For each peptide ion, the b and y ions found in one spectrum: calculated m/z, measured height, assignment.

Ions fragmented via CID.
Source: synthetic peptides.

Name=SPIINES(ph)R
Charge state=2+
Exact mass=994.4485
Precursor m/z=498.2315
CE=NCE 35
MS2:
- 175.12 -> I=6 y1
- 185.09 -> I=2 b2
- 298.18 -> I=3 b3
- 342.12 -> I=3 y2
- 406.19 -> I=3 y6++
- 411.26 -> I=3 b4
- 454.72 -> I=4 y7++
- 471.16 -> I=100 y3
- 585.20 -> I=3 y4
- 654.35 -> I=1 b6
- 698.29 -> I=3 y5
- 811.37 -> I=1 y6
- 821.34 -> I=2 b7

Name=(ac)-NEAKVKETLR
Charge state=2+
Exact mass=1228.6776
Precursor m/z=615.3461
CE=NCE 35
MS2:
- 175.12 -> I=4 y1
- 286.10 -> I=45 b2
- 288.20 -> I=6 y2
- 356.70 -> I=5 b6++
- 357.14 -> I=36 b3
- 373.23 -> I=3 y6++
- 389.25 -> I=35 y3
- 421.22 -> I=1 b7++
- 437.28 -> I=20 y7++
- 471.75 -> I=2 b8++
- 472.80 -> I=62 y8++
- 485.24 -> I=14 b4
- 518.29 -> I=48 y4
- 528.29 -> I=23 b9++
- 537.32 -> I=30 y9++
- 584.30 -> I=74 b5
- 646.39 -> I=94 y5
- 712.40 -> I=8 b6
- 745.46 -> I=100 y6
- 841.44 -> I=13 b7
- 873.55 -> I=39 y7
- 942.49 -> I=4 b8
- 944.59 -> I=17 y8
- 1055.57 -> I=7 b9
- 1073.63 -> I=4 y9

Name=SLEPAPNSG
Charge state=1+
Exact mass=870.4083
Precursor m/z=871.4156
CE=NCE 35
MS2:
- 374.17 -> I=47 y4
- 445.20 -> I=2 y5
- 498.26 -> I=5 b5
- 542.26 -> I=100 y6
- 671.30 -> I=11 y7
- 709.35 -> I=4 b7
- 796.38 -> I=11 b8

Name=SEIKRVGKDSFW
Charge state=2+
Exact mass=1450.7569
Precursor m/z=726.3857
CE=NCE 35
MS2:
- 205.10 -> I=2 y1
- 217.08 -> I=3 b2
- 330.17 -> I=3 b3
- 352.17 -> I=7 y2
- 357.22 -> I=2 b6++
- 370.17 -> I=2 y6++
- 385.73 -> I=2 b7++
- 439.20 -> I=5 y3
- 449.78 -> I=7 b8++
- 458.26 -> I=3 b4
- 497.76 -> I=3 y8++
- 507.29 -> I=15 b9++
- 550.81 -> I=8 b10++
- 554.22 -> I=3 y4
- 561.81 -> I=12 y9++
- 614.36 -> I=14 b5
- 618.35 -> I=44 y10++
- 624.34 -> I=100 b11++
- 682.32 -> I=16 y5
- 682.87 -> I=11 y11++
- 713.43 -> I=11 b6
- 739.34 -> I=5 y6
- 770.45 -> I=6 b7
- 838.41 -> I=8 y7
- 898.55 -> I=20 b8
- 994.51 -> I=13 y8
- 1013.57 -> I=30 b9
- 1100.61 -> I=4 b10
- 1122.61 -> I=5 y9
- 1235.69 -> I=2 y10
- 1247.67 -> I=4 b11

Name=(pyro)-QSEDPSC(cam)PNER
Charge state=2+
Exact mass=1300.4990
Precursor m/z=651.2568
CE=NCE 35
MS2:
- 304.16 -> I=3 y2
- 328.11 -> I=1 b3
- 430.19 -> I=50 y7++
- 443.14 -> I=9 b4
- 487.70 -> I=17 y8++
- 515.26 -> I=100 y4
- 540.19 -> I=6 b5
- 552.22 -> I=3 y9++
- 595.74 -> I=2 y10++
- 627.23 -> I=24 b6
- 675.29 -> I=20 y5
- 762.32 -> I=4 y6
- 787.26 -> I=24 b7
- 859.37 -> I=15 y7
- 974.40 -> I=1 y8
- 998.35 -> I=2 b9
- 1127.39 -> I=5 b10

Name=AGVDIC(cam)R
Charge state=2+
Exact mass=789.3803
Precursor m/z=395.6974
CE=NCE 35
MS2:
- 129.07 -> I=4 b2
- 175.12 -> I=5 y1
- 228.13 -> I=20 b3
- 282.13 -> I=2 y4++
- 331.67 -> I=58 y5++
- 335.15 -> I=23 y2
- 343.16 -> I=19 b4
- 360.18 -> I=10 y6++
- 448.23 -> I=34 y3
- 456.25 -> I=10 b5
- 563.26 -> I=100 y4
- 616.28 -> I=4 b6
- 662.33 -> I=16 y5
- 719.35 -> I=7 y6

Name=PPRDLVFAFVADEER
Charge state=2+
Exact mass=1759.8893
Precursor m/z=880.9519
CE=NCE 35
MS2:
- 304.16 -> I=19 y2
- 351.21 -> I=5 b3
- 433.20 -> I=42 y3
- 448.75 -> I=2 b8++
- 466.24 -> I=10 b4
- 522.29 -> I=3 b9++
- 548.23 -> I=4 y4
- 579.32 -> I=4 b5
- 619.27 -> I=4 y5
- 664.85 -> I=5 b12++
- 678.39 -> I=7 b6
- 705.85 -> I=2 y12++
- 718.34 -> I=6 y6
- 729.37 -> I=2 b13++
- 783.90 -> I=100 y13++
- 793.90 -> I=2 b14++
- 825.46 -> I=7 b7
- 832.43 -> I=19 y14++
- 865.41 -> I=8 y7
- 896.50 -> I=7 b8
- 936.44 -> I=11 y8
- 1043.57 -> I=10 b9
- 1083.51 -> I=22 y9
- 1142.64 -> I=10 b10
- 1182.58 -> I=12 y10
- 1213.67 -> I=8 b11
- 1295.66 -> I=29 y11
- 1328.70 -> I=87 b12
- 1410.69 -> I=27 y12
- 1457.74 -> I=29 b13
- 1586.78 -> I=21 b14

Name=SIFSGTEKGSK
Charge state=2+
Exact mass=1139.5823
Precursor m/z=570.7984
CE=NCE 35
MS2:
- 201.12 -> I=7 b2
- 291.17 -> I=4 y3
- 348.19 -> I=4 b3
- 353.69 -> I=2 y7++
- 397.21 -> I=5 y8++
- 419.26 -> I=8 y4
- 435.22 -> I=2 b4
- 470.74 -> I=100 y9++
- 527.28 -> I=3 y10++
- 548.30 -> I=4 y5
- 649.35 -> I=5 y6
- 706.37 -> I=23 y7
- 722.34 -> I=1 b7
- 793.41 -> I=33 y8
- 940.47 -> I=41 y9
- 994.48 -> I=3 b10

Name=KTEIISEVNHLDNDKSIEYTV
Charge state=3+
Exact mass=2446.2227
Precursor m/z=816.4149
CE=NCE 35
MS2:
- 359.19 -> I=2 b3
- 382.20 -> I=6 y3
- 472.28 -> I=4 b4
- 511.24 -> I=4 y4
- 576.31 -> I=32 b10++
- 585.36 -> I=12 b5
- 624.32 -> I=6 y5
- 632.85 -> I=18 b11++
- 672.39 -> I=6 b6
- 690.36 -> I=34 b12++
- 711.36 -> I=12 y6
- 717.35 -> I=34 y12++
- 747.38 -> I=14 b13++
- 774.37 -> I=8 y13++
- 801.44 -> I=12 b7
- 804.90 -> I=54 b14++
- 839.45 -> I=10 y7
- 868.94 -> I=28 b15++
- 888.43 -> I=4 y15++
- 900.50 -> I=8 b8
- 912.46 -> I=10 b16++
- 931.94 -> I=24 y16++
- 954.48 -> I=8 y8
- 969.00 -> I=46 b17++
- 988.48 -> I=28 y17++
- 1014.55 -> I=16 b9
- 1033.52 -> I=90 b18++
- 1045.03 -> I=20 y18++
- 1068.52 -> I=12 y9
- 1109.55 -> I=38 y19++
- 1115.06 -> I=98 b19++
- 1151.61 -> I=32 b10
- 1160.07 -> I=100 y20++
- 1165.58 -> I=22 b20++
- 1183.55 -> I=26 y10
- 1264.69 -> I=2 b11
- 1296.63 -> I=8 y11
- 1379.72 -> I=4 b12
- 1608.79 -> I=4 b14

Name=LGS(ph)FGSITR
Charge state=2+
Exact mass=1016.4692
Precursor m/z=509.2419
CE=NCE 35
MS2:
- 171.11 -> I=14 b2
- 175.12 -> I=8 y1
- 276.17 -> I=38 y2
- 338.11 -> I=22 b3
- 340.69 -> I=1 y6++
- 389.25 -> I=25 y3
- 424.19 -> I=3 y7++
- 452.70 -> I=3 y8++
- 476.28 -> I=40 y4
- 485.18 -> I=2 b4
- 533.30 -> I=100 y5
- 629.23 -> I=2 b6
- 680.37 -> I=38 y6
- 847.37 -> I=18 y7
- 904.39 -> I=15 y8

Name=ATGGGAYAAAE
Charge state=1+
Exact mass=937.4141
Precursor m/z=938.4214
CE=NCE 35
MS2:
- 361.17 -> I=2 y4
- 524.24 -> I=11 y5
- 578.26 -> I=17 b7
- 649.29 -> I=46 b8
- 652.29 -> I=4 y7
- 709.32 -> I=4 y8
- 720.33 -> I=87 b9
- 766.34 -> I=30 y9
- 791.37 -> I=100 b10

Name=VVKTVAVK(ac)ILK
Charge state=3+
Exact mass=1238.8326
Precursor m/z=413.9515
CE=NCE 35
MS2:
- 147.11 -> I=11 y1
- 199.14 -> I=16 b2
- 214.65 -> I=1 b4++
- 260.20 -> I=25 y2
- 264.18 -> I=2 b5++
- 272.20 -> I=8 y4++
- 299.70 -> I=18 b6++
- 321.73 -> I=24 y5++
- 327.24 -> I=5 b3
- 349.23 -> I=18 b7++
- 357.25 -> I=22 y6++
- 373.28 -> I=25 y3
- 428.29 -> I=2 b4
- 434.29 -> I=16 b8++
- 457.31 -> I=2 y8++
- 490.83 -> I=17 b9++
- 521.36 -> I=100 y9++
- 527.36 -> I=9 b5
- 543.39 -> I=59 y4
- 547.37 -> I=12 b10++
- 570.89 -> I=28 y10++
- 598.39 -> I=28 b6
- 642.45 -> I=30 y5
- 697.46 -> I=5 b7
- 713.49 -> I=8 y6
- 867.57 -> I=3 b8
- 913.61 -> I=2 y8
- 980.65 -> I=3 b9

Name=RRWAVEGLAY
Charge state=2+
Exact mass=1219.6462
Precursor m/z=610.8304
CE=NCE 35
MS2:
- 182.08 -> I=4 y1
- 253.12 -> I=8 y2
- 313.21 -> I=6 b2
- 335.20 -> I=8 b5++
- 399.72 -> I=100 b6++
- 428.23 -> I=17 b7++
- 484.77 -> I=43 b8++
- 499.29 -> I=2 b3
- 520.29 -> I=56 b9++
- 552.27 -> I=3 y5
- 570.33 -> I=1 b4
- 669.39 -> I=4 b5
- 798.44 -> I=3 b6
- 855.46 -> I=2 b7
- 908.45 -> I=3 y8
- 968.54 -> I=2 b8
- 1039.58 -> I=2 b9
- 1064.55 -> I=2 y9

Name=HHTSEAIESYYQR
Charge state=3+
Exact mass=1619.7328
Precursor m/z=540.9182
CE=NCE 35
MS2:
- 175.12 -> I=5 y1
- 275.13 -> I=2 b2
- 296.63 -> I=1 b5++
- 303.18 -> I=11 y2
- 315.16 -> I=4 y4++
- 332.15 -> I=14 b6++
- 358.67 -> I=10 y5++
- 388.69 -> I=43 b7++
- 423.19 -> I=17 y6++
- 453.21 -> I=100 b8++
- 463.20 -> I=2 b4
- 466.24 -> I=53 y3
- 479.74 -> I=7 y7++
- 496.73 -> I=31 b9++
- 515.25 -> I=3 y8++
- 578.26 -> I=22 b10++
- 579.77 -> I=3 y9++
- 592.25 -> I=4 b5
- 629.30 -> I=25 y4
- 659.79 -> I=20 b11++
- 663.28 -> I=37 b6
- 673.81 -> I=4 y11++
- 716.34 -> I=50 y5
- 723.82 -> I=29 b12++
- 776.37 -> I=23 b7
- 845.38 -> I=34 y6
- 905.41 -> I=7 b8
- 958.46 -> I=2 y7
- 992.44 -> I=2 b9